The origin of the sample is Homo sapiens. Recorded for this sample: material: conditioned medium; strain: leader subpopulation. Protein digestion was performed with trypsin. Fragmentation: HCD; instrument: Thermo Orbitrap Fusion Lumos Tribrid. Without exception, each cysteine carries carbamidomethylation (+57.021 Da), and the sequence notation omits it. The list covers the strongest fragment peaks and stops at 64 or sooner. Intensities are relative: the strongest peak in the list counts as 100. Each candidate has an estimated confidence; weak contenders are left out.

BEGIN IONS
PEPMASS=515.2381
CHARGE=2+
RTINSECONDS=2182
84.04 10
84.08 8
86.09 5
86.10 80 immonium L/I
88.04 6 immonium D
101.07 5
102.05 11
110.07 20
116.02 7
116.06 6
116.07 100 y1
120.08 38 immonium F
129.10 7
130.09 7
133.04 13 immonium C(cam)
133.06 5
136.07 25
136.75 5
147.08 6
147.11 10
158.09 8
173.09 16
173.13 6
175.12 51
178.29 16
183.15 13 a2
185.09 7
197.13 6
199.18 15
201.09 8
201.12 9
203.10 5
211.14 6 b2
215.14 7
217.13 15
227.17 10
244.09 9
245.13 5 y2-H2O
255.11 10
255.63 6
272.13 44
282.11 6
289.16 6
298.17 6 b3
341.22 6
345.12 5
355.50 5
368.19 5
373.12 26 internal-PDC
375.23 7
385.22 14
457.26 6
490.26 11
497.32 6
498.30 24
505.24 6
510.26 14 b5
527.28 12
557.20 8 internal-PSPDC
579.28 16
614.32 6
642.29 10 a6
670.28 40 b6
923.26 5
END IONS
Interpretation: LPSPDCPFP
Certainty: highly likely
Chemical formula: C47H68N10O14S
Calculated monoisotopic mass: 1028.4637 Da
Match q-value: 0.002
Protein match: CCN family member 2 (CCN2, P29279)
Taxon: Homo sapiens
Observed mass: 1028.462 Da
Termini: one end was not made by the enzyme